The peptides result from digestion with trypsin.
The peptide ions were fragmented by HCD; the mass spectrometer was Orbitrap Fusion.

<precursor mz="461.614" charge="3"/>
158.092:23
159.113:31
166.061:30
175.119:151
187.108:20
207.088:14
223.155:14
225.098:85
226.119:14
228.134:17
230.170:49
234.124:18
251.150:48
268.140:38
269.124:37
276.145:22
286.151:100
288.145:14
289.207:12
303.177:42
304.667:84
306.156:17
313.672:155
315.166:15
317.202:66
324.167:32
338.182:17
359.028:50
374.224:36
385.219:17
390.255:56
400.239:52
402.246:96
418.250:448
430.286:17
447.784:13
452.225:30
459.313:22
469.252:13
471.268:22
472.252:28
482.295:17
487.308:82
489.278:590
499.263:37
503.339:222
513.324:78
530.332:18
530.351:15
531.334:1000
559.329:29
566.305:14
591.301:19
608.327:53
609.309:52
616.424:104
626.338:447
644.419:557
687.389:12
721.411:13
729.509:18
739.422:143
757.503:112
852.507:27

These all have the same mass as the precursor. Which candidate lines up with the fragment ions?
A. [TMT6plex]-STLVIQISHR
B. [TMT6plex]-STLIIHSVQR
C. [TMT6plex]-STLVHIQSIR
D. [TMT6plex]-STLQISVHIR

Pick B, [TMT6plex]-STLIIHSVQR.

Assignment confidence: high
Fragment ions: {"y1-NH3": 158.092, "internal SV-CO": 159.113, "y1": 175.119, "internal SV": 187.108, "internal HS-H2O": 207.088, "internal IH-CO": 223.155, "internal HS": 225.098, "internal VQ": 228.134, "intact tag": 230.170, "internal IH": 251.150, "y2-NH3": 286.151, "a1": 289.207, "y2": 303.177, "y5-H2O++": 304.667, "internal HSV-H2O": 306.156, "y5++": 313.672, "internal SVQ": 315.166, "b1": 317.202, "internal HSV": 324.167, "internal IHS": 338.182, "y3-NH3": 385.219, "a2": 390.255, "b2-H2O": 400.239, "y3": 402.246, "b2": 418.250, "b6++": 447.784, "internal HSVQ": 452.225, "y4-H2O": 471.268, "y4-NH3": 472.252, "b7-H2O++": 482.295, "y4": 489.278, "a3": 503.339, "b3-H2O": 513.324, "b3": 531.334, "y5-H2O": 608.327, "y5-NH3": 609.309, "a4": 616.424, "y5": 626.338, "b4": 644.419, "y6-H2O": 721.411, "a5": 729.509, "y6": 739.422, "b5": 757.503, "y7": 852.507}